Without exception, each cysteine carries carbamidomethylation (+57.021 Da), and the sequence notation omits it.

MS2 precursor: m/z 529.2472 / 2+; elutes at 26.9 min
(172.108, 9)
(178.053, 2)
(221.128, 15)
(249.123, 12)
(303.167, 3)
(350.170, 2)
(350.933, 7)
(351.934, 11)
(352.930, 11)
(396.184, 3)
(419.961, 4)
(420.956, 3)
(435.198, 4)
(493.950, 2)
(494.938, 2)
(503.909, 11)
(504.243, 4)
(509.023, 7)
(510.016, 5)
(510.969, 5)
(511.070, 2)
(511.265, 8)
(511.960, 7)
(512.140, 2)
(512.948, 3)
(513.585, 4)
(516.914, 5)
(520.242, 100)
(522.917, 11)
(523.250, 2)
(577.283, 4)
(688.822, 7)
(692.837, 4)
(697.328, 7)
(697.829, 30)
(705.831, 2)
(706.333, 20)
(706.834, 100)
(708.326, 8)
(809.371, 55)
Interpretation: TFTMSDIDK
Conf.: 85%
Alternatives: other (confidence 15%)
Calculated monoisotopic mass: 1056.4798 Da | Error: +0.1 ppm | Matched intensity: 39% | Protein match: Arginase (arg, P60087) | Location: 194-202 | Taxon: Staphylococcus aureus | Observed mass: 1056.480 Da | Order not fixed by the main ion series: T1-F2, S5-K9
Peak assignments: a2 = 221.128, b2 = 249.123, b3 = 350.170, y7-H2O^2 = 396.184, p-H2O^2 = 520.242, y5 = 577.283, y6 = 708.326, y7 = 809.371

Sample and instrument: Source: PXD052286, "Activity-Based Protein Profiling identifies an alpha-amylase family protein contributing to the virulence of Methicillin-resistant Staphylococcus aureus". The sample was prepared from Staphylococcus aureus. Recorded for this sample: strain: USA300 JE2; material: cells; medium: tryptic soy agar with 100 mM MgCl2; time: 24 h growth; extract: streptavidin enrichment of probe-labelled proteins. Enzymatic digestion was performed using trypsin. Fragmentation was carried out by CID, with LTQ Orbitrap as the instrument.